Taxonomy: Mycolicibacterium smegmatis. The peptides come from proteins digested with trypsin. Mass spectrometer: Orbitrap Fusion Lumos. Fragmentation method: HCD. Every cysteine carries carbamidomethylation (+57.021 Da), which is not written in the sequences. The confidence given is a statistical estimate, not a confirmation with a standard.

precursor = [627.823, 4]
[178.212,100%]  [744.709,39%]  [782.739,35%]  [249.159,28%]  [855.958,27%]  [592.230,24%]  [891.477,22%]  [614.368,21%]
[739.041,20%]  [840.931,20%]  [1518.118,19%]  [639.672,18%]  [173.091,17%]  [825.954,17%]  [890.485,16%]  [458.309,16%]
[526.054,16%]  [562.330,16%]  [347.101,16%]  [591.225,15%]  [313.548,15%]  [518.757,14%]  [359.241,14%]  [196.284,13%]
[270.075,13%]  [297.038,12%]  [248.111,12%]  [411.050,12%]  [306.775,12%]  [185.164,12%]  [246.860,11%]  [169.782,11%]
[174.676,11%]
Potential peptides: {"YLDEAHEFFEQRGPFAIVIAR": "good"}
Bonds covered: 7 of 20; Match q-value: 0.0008; Precursor neutral mass: 2507.263 Da; Stretches of unproven order: Y1-L2, D3-A5, F8-E10, Q11-I17, I19-R21
Peak annotations:
mz,ion
249.159,a2
359.241,y3
458.309,y4
614.368,y11^2
639.672,y16^3
744.709,y19^3
825.954,y14^2
890.485,y15^2